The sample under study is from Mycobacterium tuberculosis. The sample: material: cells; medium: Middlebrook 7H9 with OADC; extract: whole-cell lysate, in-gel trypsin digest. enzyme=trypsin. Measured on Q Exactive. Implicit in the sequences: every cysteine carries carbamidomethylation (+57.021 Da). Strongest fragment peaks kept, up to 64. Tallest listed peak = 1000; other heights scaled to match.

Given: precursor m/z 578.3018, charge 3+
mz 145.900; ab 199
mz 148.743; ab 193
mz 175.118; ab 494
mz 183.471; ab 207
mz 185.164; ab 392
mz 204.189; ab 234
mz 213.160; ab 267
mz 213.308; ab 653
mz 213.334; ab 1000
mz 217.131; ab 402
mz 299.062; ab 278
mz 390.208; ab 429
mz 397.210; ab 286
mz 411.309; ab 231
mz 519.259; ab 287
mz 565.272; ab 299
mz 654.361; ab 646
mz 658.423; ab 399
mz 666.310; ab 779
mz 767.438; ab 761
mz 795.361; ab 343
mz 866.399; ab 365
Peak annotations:
175.118  y1+ +R
565.272  y4+ +DFQ
666.310  y5+ +T
390.208  y6++ +L
213.160  b2+ +LV
185.164  a2+
Candidate: LVEEAPAPFLTDFQR, very likely
Modified residues: none
Molecular formula: C80H121N19O24
Monoisotopic mass: 1731.8832 Da
Backbone bonds with an ion: 5 of 14
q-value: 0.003
Species: Mycobacterium tuberculosis
Residues the ladder does not order: L1-V2, E3-F9, D12-Q14
Probably co-isolated: ARPISELVAEFESGAR (3+), giving b6+ 654.361, b7+ 767.438, y7+ 795.361, y8+ 866.399